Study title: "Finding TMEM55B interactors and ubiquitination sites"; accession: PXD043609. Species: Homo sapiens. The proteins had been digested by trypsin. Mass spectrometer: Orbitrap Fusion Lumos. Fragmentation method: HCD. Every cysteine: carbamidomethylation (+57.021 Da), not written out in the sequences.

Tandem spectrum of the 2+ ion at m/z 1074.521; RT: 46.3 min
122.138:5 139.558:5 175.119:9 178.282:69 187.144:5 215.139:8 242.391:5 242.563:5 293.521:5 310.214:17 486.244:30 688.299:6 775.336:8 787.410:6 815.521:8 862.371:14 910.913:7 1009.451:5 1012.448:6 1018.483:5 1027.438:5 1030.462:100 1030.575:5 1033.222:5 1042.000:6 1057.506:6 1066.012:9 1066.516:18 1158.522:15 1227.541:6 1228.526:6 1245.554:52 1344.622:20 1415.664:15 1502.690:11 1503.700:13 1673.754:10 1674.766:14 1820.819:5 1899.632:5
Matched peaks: {"y10": 1030.462, "y12": 1245.554, "y4": 486.244, "y13": 1344.622, "prec-NH3^2+ iso1": 1066.516, "b3-H2O": 310.214, "y11": 1158.522, "y14": 1415.664, "y17 iso1": 1674.766, "y8": 862.371, "y15 iso1": 1503.700, "y15": 1502.690, "y17": 1673.754, "y1": 175.119, "prec-NH3^2+": 1066.012, "y7": 775.336, "b2": 215.139, "y18^2+": 910.913, "y10-H2O": 1012.448, "y12-NH3": 1228.526, "b8-NH3": 787.410, "y12-H2O": 1227.541, "y6": 688.299, "a2": 187.144, "y18": 1820.819}
Best candidate: LTIFGNSAVSQPASSSN[+0.9840]HSSR
Posterior probability: 0.98
PTMs: deamidation on N17
Molecular formula: C89H142N28O34
Bond coverage: 14 of 20
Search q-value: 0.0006
From protein: E3 ubiquitin-protein ligase NEDD4 (NEDD4, P46934)
Species: Homo sapiens
Neutral mass: 2147.027 Da
Residues the ladder does not order: L1-T2, G5-N6, P12-A13, S16-N17, H18-S20